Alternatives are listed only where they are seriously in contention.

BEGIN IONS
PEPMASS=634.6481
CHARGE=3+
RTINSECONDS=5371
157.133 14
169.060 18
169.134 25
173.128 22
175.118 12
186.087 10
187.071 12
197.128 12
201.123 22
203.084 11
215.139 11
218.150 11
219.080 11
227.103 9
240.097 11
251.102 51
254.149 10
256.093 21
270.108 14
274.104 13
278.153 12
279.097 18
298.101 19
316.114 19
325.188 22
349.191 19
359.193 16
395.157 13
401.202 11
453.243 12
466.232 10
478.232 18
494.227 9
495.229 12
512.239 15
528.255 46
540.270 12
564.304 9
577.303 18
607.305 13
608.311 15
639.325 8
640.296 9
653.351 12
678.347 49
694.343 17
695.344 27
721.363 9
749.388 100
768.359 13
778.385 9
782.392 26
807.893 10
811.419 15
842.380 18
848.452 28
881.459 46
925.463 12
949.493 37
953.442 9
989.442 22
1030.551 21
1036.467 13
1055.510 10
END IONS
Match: EGEPVQQGQTVATVEAMK - very strong, 99%
Modified residues: none | Formula: C79H132N22O30S | Calculated monoisotopic mass: 1900.9200 Da | Explained intensity: 40% | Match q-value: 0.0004 | Protein match: Pyruvate carboxylase c-terminal domain (pycA, O67484) | Residues: 595-612 | Protein's organism: Aquifex aeolicus
Peak annotations: y2 +MK at 278.153; y3 +A at 349.191; y4 +E at 478.232; y5 +V at 577.303; y6 +T at 678.347; y7 +A at 749.388; y8 +V at 848.452; y9 +T at 949.493; b2 +EG at 187.071; b3 +E at 316.114; b5 +PV at 512.239; b6 +Q at 640.296; b7 +Q at 768.359; b9 +GQ at 953.442; b2-H2O at 169.060; b3-H2O at 298.101; b4-H2O at 395.157; b5-H2O at 494.227; b10-H2O at 1036.467; int(PVQ) at 325.188; int(ATVE) at 401.202; int(PVQQ) at 453.243

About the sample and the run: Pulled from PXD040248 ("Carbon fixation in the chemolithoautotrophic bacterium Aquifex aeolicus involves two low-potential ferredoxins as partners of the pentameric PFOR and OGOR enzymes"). Taxon: Aquifex aeolicus. The sample: strain: VF5; material: cells; medium: SME mineral medium with thiosulfate under H2/CO2; time: late exponential phase; extract: total protein extract (5% SDS), S-Trap digestion. The digestion used trypsin. Tandem mass spectra were obtained on Q Exactive by means of HCD fragmentation.